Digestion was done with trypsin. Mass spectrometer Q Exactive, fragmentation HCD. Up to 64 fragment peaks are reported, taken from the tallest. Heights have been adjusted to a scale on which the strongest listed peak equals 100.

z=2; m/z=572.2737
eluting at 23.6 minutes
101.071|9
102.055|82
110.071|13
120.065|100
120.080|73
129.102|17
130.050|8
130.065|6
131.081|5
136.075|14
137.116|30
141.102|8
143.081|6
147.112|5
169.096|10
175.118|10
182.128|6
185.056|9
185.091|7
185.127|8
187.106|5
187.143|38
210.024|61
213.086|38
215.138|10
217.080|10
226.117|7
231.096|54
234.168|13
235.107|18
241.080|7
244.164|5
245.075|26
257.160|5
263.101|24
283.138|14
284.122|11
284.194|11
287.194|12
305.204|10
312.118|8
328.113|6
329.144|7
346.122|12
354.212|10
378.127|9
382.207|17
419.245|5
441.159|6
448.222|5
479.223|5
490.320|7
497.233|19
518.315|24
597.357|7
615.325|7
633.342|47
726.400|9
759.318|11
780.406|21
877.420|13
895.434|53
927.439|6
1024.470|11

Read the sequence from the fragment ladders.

With m/z 572.2737 and charge 2+, the precursor has a neutral mass of 1142.533 Da.

Beginning at a proton (1.007), read the b ions from the N-terminus:
b? 234.168: +233.161 = an open gap
b? 305.204: +71.036 = A
b? 419.245: +114.041 = a mass that would fit N, or G + G
b? 518.315: +99.070 = V
b? 633.342: +115.027 = D
b? 780.406: +147.064 = F
b? 895.434: +115.028 = D
b? 1024.470: +129.036 = E
From the last b ion to the whole peptide (MH+, less water): 101.06 = T

These singly charged ions give only part of the sequence: <gap 233.161>A<gap 114.041>VDFDET.

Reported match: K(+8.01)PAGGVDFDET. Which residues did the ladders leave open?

The gap of 233.161 is K(+8.01)P, calculated 233.162.
The gap of 114.041 is GG, calculated 114.043.
Its calculated mass is 1142.534 Da, and the precursor gives 1142.533.

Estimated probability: 0.99
Labelled peaks:
120.07 → y1
102.06 → y1-H2O
120.08 → imm(F)
231.10 → y2-H2O
895.43 → b9
633.34 → b7
245.08 → internal DE
263.10 → internal DF
518.32 → b6
780.41 → b8
497.23 → internal PAGGVD
235.11 → internal DF-CO
382.21 → internal PAGGV
283.14 → internal PAGG
234.17 → b2
877.42 → b9-H2O
346.12 → y3-H2O
287.19 → b3-H2O
1024.47 → b10
169.10 → internal PA
305.20 → b3
217.08 → internal DE-CO
378.13 → internal DFD
141.10 → internal PA-CO
226.12 → internal PAG
329.14 → internal GGVD
615.33 → b7-H2O
490.32 → a6
448.22 → b9²⁺
419.25 → b5